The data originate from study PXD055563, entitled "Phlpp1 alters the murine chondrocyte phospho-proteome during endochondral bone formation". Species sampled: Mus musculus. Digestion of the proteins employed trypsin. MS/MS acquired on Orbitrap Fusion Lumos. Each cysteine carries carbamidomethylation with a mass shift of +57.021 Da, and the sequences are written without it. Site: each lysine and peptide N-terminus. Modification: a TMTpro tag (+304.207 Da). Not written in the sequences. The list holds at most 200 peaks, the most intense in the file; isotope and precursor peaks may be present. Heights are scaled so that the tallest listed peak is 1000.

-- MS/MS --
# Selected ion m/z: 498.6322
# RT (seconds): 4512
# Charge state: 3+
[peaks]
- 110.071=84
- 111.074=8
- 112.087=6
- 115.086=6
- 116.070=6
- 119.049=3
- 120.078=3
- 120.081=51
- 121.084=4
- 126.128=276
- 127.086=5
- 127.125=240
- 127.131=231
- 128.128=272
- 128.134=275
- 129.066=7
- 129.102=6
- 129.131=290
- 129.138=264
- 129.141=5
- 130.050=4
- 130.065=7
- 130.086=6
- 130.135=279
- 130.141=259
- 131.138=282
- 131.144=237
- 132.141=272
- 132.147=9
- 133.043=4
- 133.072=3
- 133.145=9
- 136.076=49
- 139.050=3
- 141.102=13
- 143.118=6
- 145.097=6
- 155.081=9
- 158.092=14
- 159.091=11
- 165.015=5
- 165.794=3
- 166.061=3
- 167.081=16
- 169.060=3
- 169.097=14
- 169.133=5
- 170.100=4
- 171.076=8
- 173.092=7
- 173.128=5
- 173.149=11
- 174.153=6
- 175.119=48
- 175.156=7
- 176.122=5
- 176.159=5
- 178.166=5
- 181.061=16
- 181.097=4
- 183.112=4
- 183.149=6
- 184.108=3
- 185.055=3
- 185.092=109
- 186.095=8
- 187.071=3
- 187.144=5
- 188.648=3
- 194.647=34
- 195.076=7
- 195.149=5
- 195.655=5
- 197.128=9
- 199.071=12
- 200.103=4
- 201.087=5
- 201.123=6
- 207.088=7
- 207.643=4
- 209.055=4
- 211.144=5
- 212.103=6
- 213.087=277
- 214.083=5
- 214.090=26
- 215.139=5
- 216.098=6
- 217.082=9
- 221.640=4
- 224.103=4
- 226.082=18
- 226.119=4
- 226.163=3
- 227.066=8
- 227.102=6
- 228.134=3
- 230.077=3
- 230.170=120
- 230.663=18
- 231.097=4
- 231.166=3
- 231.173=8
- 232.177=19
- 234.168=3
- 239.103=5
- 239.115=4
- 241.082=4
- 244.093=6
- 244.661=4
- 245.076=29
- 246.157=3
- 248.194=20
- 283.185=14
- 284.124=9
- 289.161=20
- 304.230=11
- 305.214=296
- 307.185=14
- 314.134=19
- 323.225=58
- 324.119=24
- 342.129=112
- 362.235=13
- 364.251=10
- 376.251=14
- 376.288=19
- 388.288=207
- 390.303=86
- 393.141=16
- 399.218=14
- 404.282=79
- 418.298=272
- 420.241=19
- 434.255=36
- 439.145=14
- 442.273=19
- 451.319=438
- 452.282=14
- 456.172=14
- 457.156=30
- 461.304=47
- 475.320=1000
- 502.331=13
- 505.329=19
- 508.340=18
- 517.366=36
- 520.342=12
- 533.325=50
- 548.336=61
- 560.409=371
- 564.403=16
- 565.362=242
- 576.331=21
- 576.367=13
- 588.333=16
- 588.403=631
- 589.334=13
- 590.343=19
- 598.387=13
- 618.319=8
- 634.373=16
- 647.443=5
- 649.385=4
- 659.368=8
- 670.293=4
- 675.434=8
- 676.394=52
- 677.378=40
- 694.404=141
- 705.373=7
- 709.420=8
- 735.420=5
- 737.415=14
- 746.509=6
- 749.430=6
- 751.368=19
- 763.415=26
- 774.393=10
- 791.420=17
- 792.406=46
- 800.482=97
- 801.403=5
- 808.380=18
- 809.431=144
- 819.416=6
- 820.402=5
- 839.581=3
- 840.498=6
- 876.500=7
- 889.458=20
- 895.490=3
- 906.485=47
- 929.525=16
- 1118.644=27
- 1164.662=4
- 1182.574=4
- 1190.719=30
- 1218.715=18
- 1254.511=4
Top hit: LGLPDENK
Match confidence: 99%
Other candidates: none
Chemical formula: C54[13C]14H114N12[15N]4O20
Error: +0.1 ppm
Bonds covered: 7 of 7
Protein match: Chloride channel CLIC-like protein 1 (Clcc1, Q99LI2)
Location: 111-118
Observed mass: 1492.875 Da
Order not shown by the fragments: none
Peaks accounted for:
| m/z | ion |
|---|---|
| 475.320 | b_2 |
| 588.403 | b_3 |
| 451.319 | y_1 |
| 560.409 | a_3 |
| 305.214 | cleaved tag |
| 129.131 | reporter |
| 131.138 | reporter |
| 130.135 | reporter |
| 213.087 | int(PD) |
| 126.128 | reporter |
| 128.134 | reporter |
| 418.298 | b_1 |
| 128.128 | reporter |
| 132.141 | reporter |
| 129.138 | reporter |
| 130.141 | reporter |
| 565.362 | y_2 |
| 127.125 | reporter |
| 131.144 | reporter |
| 127.131 | reporter |
| 809.431 | y_4 |
| 694.404 | y_3 |
| 342.129 | int(PDE) |
| 185.092 | int(PD-CO) |
| 800.482 | b_5 |
| 390.303 | a_1 |
| 548.336 | y_2-NH3 |
| 676.394 | y_3-H2O |
| 906.485 | y_5 |
| 792.406 | y_4-NH3 |
| 677.378 | y_3-NH3 |
| 245.076 | int(DE) |
| 214.090 | int(PD) isotope |
| 324.119 | int(PDE-H2O) |
| 889.458 | y_5-NH3 |
| 226.082 | int(EN-H2O) |
| 791.420 | y_4-H2O |
| 929.525 | b_6 |
| 456.172 | int(PDEN) |
| 283.185 | y_2^2 |
| 217.082 | int(DE-CO) |
| 132.147 | reporter |
| 133.145 | reporter |
| 227.066 | int(DE-H2O) |
| 186.095 | int(PD-CO) isotope |
| 244.093 | int(EN) |
| 183.149 | int(LP-CO) |
| 216.098 | int(EN-CO) |
| 129.141 | reporter |
| 211.144 | int(LP) |
| 226.163 | y_1^2 |